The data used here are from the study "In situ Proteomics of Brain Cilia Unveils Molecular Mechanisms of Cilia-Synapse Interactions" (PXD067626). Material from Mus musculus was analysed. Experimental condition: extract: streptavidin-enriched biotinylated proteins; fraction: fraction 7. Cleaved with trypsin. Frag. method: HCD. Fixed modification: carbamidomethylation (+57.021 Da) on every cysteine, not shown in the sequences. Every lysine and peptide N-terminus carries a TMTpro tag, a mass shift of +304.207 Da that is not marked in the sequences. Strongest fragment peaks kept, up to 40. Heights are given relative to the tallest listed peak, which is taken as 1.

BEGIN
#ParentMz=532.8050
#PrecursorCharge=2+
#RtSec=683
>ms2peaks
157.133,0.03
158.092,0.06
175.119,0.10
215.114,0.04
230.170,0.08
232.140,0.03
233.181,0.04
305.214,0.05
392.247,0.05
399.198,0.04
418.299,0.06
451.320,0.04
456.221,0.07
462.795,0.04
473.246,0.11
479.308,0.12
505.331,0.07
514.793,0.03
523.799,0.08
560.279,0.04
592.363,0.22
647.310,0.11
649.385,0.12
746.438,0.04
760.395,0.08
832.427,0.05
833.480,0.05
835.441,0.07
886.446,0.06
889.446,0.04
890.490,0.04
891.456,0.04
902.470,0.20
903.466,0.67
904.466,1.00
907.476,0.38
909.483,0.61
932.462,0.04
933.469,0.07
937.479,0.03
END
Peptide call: LSSGPSGR
Confidence: 0.90
Elemental formula: C38[13C]7H78N12[15N]2O15
Calculated monoisotopic mass: 1063.5947 Da
Precursor error: +0.7 ppm
Explained intensity: 25%
Measured neutral mass: 1063.595 Da
Residues the ladder does not order: none
Identified fragments: 175.119 [y1]; 232.140 [y2]; 473.246 [y5]; 560.279 [y6]; 647.310 [y7]; 418.299 [b1]; 505.331 [b2]; 592.363 [b3]; 649.385 [b4]; 746.438 [b5]; 890.490 [b7]; 158.092 [y1-17]; 215.114 [y2-17]; 399.198 [y4-17]; 456.221 [y5-17]; 523.799 [parent-18^2+]; 305.214 [whole tag]